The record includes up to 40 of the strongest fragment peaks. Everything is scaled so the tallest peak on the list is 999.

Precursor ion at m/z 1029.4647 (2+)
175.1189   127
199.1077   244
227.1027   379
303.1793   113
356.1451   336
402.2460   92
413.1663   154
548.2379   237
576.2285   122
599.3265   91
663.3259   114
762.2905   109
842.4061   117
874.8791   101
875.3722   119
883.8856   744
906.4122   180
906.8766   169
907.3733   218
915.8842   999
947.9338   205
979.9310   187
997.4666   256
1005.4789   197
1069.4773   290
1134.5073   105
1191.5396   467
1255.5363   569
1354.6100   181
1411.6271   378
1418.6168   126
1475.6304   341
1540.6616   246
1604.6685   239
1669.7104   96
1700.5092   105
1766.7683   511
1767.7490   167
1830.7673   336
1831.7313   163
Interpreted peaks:
mz,ion
175.12,y1 +R
303.18,y2 +Q
402.25,y3 +V
663.33,y5 +NM[Oxidation]
906.41,y7 +NE
1069.48,y8 +Y
1255.54,y10 +GE
1418.62,y11 +Y
1475.63,y12 +G
1604.67,y13 +E
1830.77,y15 +PE
915.88,y15 2+
979.93,y16 2+ +K
599.33,y5-CH4SO
1005.48,y8-CH4SO
1191.54,y10-CH4SO
1354.61,y11-CH4SO
1411.63,y12-CH4SO
1540.66,y13-CH4SO
1669.71,y14-CH4SO
1766.77,y15-CH4SO
883.89,y15-CH4SO 2+
906.88,y15-H2O 2+
907.37,y15-NH3 2+
947.93,y16-CH4SO 2+
842.41,b8-H2O
1134.51,b10-H2O
997.47,p-CH4SO 2+
199.11,internal-PE-CO
227.10,internal-PE
356.15,internal-PEE
413.17,internal-PEEG
576.23,internal-PEEGY
Match: VKPEEGYGEYNENM[Oxidation]VQR
Match confidence: firm
Elemental formula: C87H132N24O32S | Mass error: -0.6 ppm | Precursor neutral mass: 2056.915 Da

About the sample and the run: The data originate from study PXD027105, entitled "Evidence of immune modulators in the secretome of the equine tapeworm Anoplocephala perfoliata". Sample conditions: organism: Anoplocephala perfoliata; material: excretory-secretory products (culture supernatant of adult worms); medium: supplemented DMEM; time: 5 h in vitro maintenance. Digestion: trypsin. The instrument used was Q Exactive HF.